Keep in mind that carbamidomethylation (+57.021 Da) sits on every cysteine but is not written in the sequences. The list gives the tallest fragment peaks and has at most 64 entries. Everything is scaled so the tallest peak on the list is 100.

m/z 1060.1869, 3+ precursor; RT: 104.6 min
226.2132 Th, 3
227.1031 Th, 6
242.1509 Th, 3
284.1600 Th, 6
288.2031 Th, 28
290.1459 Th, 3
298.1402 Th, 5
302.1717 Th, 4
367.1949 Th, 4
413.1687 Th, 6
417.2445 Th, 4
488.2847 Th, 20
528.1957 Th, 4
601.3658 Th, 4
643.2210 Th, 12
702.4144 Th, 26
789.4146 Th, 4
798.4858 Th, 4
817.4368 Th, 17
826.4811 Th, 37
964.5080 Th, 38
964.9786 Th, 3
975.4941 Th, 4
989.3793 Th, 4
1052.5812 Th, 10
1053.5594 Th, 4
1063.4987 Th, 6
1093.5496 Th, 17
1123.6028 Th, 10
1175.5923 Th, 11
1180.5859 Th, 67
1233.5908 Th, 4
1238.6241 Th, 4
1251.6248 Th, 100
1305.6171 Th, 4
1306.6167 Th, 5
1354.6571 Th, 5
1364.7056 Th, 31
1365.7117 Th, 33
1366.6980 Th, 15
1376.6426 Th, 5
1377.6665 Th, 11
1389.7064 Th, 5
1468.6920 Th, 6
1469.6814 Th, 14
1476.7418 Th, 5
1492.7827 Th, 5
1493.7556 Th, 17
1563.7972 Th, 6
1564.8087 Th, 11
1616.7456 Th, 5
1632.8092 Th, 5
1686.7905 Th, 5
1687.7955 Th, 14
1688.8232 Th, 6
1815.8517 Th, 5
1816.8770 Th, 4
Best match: AVKERELPEADDDFAQIASEFDTIAELR
Match confidence: secure, 99%
Other possibilities: none in contention
Mods: none; Chemical formula: C138H216N36O50; Theoretical neutral mass: 3177.5466 Da; Precursor error: -2.4 ppm; Matched intensity: 74%; Bonds covered: 19 of 27; Protein match: Trigger factor (tig, A0AAD3X5Z6)
What each peak is:
226.2132 Th, 3 ?
227.1031 Th, 6 int. PE
242.1509 Th, 3 int. QI
284.1600 Th, 6 ?
288.2031 Th, 28 y2
290.1459 Th, 3 ?
298.1402 Th, 5 int. PEA
302.1717 Th, 4 ?
367.1949 Th, 4 ?
413.1687 Th, 6 int. PEAD
417.2445 Th, 4 y3
488.2847 Th, 20 y4
528.1957 Th, 4 int. PEADD
601.3658 Th, 4 y5
643.2210 Th, 12 int. PEADDD
702.4144 Th, 26 y6
789.4146 Th, 4 ?
798.4858 Th, 4 a7
817.4368 Th, 17 y7
826.4811 Th, 37 b7
964.5080 Th, 38 y8
964.9786 Th, 3 ?
975.4941 Th, 4 ?
989.3793 Th, 4 ?
1052.5812 Th, 10 b9
1053.5594 Th, 4 ?
1063.4987 Th, 6 ?
1093.5496 Th, 17 y9
1123.6028 Th, 10 b10
1175.5923 Th, 11 ?
1180.5859 Th, 67 y10
1233.5908 Th, 4 y22^2+
1238.6241 Th, 4 b11
1251.6248 Th, 100 y11
1305.6171 Th, 4 ?
1306.6167 Th, 5 ?
1354.6571 Th, 5 ?
1364.7056 Th, 31 y12
1365.7117 Th, 33 y12 13C
1366.6980 Th, 15 ?
1376.6426 Th, 5 ?
1377.6665 Th, 11 ?
1389.7064 Th, 5 ?
1468.6920 Th, 6 b13
1469.6814 Th, 14 ?
1476.7418 Th, 5 ?
1492.7827 Th, 5 y13
1493.7556 Th, 17 ?
1563.7972 Th, 6 y14
1564.8087 Th, 11 y14 13C
1616.7456 Th, 5 ?
1632.8092 Th, 5 ?
1686.7905 Th, 5 b15
1687.7955 Th, 14 ?
1688.8232 Th, 6 ?
1815.8517 Th, 5 ?
1816.8770 Th, 4 ?

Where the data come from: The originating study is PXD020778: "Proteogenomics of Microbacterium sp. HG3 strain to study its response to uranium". The sample was obtained from Microbacterium sp. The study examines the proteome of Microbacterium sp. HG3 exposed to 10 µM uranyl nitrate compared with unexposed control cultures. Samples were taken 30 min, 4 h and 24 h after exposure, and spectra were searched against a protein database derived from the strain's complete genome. Experimental condition: strain: HG3. The peptides result from digestion with trypsin. Mass spectrometer used: Q Exactive HF.